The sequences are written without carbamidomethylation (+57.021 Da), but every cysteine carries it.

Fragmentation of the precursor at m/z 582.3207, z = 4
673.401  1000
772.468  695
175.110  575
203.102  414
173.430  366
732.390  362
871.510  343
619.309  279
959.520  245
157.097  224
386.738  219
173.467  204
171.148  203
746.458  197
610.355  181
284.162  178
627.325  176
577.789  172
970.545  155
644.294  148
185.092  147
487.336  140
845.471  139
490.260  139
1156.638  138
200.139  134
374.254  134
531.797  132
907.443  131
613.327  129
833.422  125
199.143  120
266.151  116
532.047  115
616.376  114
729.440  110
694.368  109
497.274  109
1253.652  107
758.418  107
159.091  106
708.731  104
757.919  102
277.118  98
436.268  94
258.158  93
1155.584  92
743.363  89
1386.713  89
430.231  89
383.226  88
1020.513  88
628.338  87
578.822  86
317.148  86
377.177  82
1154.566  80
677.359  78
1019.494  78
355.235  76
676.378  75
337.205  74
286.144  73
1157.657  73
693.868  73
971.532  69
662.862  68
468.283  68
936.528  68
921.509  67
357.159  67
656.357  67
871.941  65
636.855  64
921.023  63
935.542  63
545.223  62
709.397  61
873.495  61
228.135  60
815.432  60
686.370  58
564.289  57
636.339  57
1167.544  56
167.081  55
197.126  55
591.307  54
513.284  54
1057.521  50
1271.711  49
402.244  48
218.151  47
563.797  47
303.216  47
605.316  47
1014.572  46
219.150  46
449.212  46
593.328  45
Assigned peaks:
- 303.22: y(2)
- 374.25: y(3)
- 487.34: y(4)
- 616.38: y(5)
- 673.40: y(6)
- 337.21: y(6)++
- 772.47: y(7)
- 386.74: y(7)++
- 258.16: y(7)+++
- 436.27: y(8)++
- 1271.71: y(12)
- 636.34: y(12)++
- 1386.71: y(13)
- 693.87: y(13)++
- 757.92: y(14)++
- 921.02: y(17)++
- 970.55: y(18)++
- 676.38: y(19)+++
- 708.73: y(20)+++
- 531.80: y(20)++++
- 203.10: b(2)
- 185.09: b(2)-H2O
- 605.32: b(12)-H2O++
- 175.11: a(2)
- 266.15: int PSV-H2O
- 284.16: int PSV
- 355.24: int VVVG
- 497.27: int PSVVN
- 610.36: int PSVVNI
- 532.05: y(20)++++ isotope
- 694.37: y(13)++ isotope
- 758.42: y(14)++ isotope
Proposed peptide: TTPSVVNIKDN[+0.9840]GEVVVGEIAKR
Probability: 0.75
Also possible: none of these - 0.25

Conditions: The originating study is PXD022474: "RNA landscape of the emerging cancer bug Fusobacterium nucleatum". Origin (species): Fusobacterium nucleatum subsp. nucleatum ATCC 23726. Sample details: strain: ATCC 23726. The proteins were cleaved with trypsin. How were the spectra acquired? On Orbitrap Fusion, using HCD.